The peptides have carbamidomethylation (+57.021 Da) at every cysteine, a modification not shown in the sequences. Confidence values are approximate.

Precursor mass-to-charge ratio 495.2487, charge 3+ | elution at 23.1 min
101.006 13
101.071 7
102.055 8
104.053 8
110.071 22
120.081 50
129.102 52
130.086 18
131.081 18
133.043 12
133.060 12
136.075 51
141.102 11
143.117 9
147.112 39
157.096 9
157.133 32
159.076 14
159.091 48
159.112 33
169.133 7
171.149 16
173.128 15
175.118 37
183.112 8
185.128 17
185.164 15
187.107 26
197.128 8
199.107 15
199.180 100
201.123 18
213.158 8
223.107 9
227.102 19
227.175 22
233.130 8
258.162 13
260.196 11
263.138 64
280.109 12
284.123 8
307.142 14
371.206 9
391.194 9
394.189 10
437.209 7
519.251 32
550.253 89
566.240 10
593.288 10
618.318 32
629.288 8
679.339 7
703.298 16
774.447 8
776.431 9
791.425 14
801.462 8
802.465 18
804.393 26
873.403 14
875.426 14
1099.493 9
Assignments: 147.112 y1 +K, 307.142 y2 +C, 566.240 y4 +CV, 703.298 y5 +H, 873.403 y7 +GI, 437.209 y7++, 1099.493 y9 +PE, 550.253 y9++, 629.288 y11++ +SA, 227.175 b2 +LI, 129.102 y1-H2O, 130.086 y1-NH3, 199.180 a2, 284.123 int(PEG), 102.055 Imm-E, 110.071 Imm-H, 133.043 Imm-C(cam)
Candidates, best first:
1. LISAPEGIHCVCK, 90%
Modifications: only the fixed ones
Chemical formula: C63H106N18O19S2
Calculated mass: 1482.7323 Da
Intensity explained: 34%
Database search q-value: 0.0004
Measured neutral mass: 1482.724 Da

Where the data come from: This one is from Arabidopsis thaliana. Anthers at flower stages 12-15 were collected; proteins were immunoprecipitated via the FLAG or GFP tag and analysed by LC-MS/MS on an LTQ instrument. Sample details: material: anthers; time: flower stage 12-15; genotype: QQS overexpression (35S:QQS-GFP); extract: anti-GFP immunoprecipitation. Digestion of the proteins employed trypsin. Instrument and fragmentation method: LTQ, HCD.